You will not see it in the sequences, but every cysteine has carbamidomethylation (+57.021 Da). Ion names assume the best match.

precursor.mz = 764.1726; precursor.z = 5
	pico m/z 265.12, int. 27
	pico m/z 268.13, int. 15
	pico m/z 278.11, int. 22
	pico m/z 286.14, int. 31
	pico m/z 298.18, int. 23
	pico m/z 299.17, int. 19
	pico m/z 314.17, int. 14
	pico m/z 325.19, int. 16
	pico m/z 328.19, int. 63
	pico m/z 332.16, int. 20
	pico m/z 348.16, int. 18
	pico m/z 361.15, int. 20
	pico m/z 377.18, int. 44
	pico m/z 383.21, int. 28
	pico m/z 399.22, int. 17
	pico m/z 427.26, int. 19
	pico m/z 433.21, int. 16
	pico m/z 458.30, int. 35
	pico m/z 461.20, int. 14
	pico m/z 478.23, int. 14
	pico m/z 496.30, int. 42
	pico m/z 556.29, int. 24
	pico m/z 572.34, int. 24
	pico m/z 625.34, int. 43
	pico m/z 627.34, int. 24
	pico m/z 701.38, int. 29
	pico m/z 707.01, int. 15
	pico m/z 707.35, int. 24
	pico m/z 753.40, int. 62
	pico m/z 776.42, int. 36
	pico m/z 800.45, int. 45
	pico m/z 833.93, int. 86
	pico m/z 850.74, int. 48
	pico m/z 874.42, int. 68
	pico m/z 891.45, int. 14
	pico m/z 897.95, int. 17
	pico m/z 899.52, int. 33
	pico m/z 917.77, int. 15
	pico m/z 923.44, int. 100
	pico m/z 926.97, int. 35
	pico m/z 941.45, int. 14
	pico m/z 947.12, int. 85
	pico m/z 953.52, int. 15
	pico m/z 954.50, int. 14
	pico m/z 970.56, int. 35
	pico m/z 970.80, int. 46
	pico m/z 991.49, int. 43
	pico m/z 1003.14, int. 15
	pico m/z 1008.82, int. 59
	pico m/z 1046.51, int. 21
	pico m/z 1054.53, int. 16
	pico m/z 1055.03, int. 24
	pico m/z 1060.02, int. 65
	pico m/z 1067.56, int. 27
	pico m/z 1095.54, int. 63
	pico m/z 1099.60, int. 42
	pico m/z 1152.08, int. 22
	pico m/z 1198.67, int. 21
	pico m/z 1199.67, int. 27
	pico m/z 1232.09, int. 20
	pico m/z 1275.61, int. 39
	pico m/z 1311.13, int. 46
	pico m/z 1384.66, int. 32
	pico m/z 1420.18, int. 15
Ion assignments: y3 +HAR 383.21, y4 +L 496.30, y5 +E 625.34, y6 +Q 753.40, y8 +SL 953.52, y9 +N 1067.56, y13++ 776.42, y14++ +D 833.93, y14+++ 556.29, y15++ +D 891.45, y16++ +A 926.97, y17++ +E 991.49, y18++ +H 1060.02, y18+++ 707.01, y19++ +A 1095.54, y20++ +L 1152.08, y21++ +C 1232.09, y22++ +S 1275.61, y22+++ 850.74, y23++ +A 1311.13, y23+++ 874.42, y24++ +F 1384.66, y24+++ 923.44, y25++ +A 1420.18, y25+++ 947.12, y26+++ +A 970.80, y27+++ +N 1008.82, y28+++ +L 1046.51, b3 +VNY 377.18, b4 +T 478.23, b4-NH3 461.20, int(YT) 265.12, int(NY) 278.11, int(LNA) 299.17, int(SCL) 361.15, y18+++ M+1 707.35
Leading candidate: VNYTTTLNAAFASCLAHEADDRNTINSLQELHAR
How sure: 0.99
Precursor mass error: -0.5 ppm | Matched intensity: 67% | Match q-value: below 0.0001 | Organism: Aliivibrio salmonicida | Stretches of unproven order: V1-Y3, R22-I25, S27-L28, H32-R34
Apparently also in the isolation window: DVIVEAVVENPTIK (2+), giving b3 328.19, b4 427.26, y4 458.30, y5 572.34, b6 627.34, y6 701.38, y7 800.45, y8 899.52, y9 970.56, y10 1099.60, y11 1198.67

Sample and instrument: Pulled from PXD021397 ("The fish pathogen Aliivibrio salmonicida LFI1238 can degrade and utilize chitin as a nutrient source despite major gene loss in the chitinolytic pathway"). The origin of the sample is Aliivibrio salmonicida LFI1238. Conditions of this sample: strain: LFI1238; medium: minimal medium with 1% beta-chitin as sole carbon source; time: mid-exponential phase. Cleaved with trypsin. Instrument = Q Exactive; fragmentation = HCD.